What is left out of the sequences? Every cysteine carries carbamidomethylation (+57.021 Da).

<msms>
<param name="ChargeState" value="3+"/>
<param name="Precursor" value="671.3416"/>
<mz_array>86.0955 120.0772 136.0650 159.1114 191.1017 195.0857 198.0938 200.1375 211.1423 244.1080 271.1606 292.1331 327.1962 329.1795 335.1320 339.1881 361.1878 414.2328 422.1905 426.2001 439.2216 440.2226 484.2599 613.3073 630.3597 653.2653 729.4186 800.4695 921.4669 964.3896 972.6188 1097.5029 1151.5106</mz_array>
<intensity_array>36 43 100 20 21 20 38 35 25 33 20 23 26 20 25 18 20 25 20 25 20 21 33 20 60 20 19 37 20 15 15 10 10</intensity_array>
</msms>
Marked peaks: 86.0955 is immonium L/I | 159.1114 is y3²⁺ | 200.1375 is y2-H2O | 335.1320 is b3 | 414.2328 is y4-NH3 | 729.4186 is y7
Suggested sequence: NGYQDSLFTSVAVAQNVAK - good
Mods: none; Chemical formula: C88H138N24O30; Mass error: +0.9 ppm; Bond coverage: 3 of 18; Residues the ladder does not order: N1-Y3, Q4-A12, V13-N16, V17-K19

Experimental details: Sample origin: Klebsiella pneumoniae. Sample conditions: extract: phosphopeptide enrichment. Digestion protease: trypsin. The peptides were measured on TripleTOF 5600.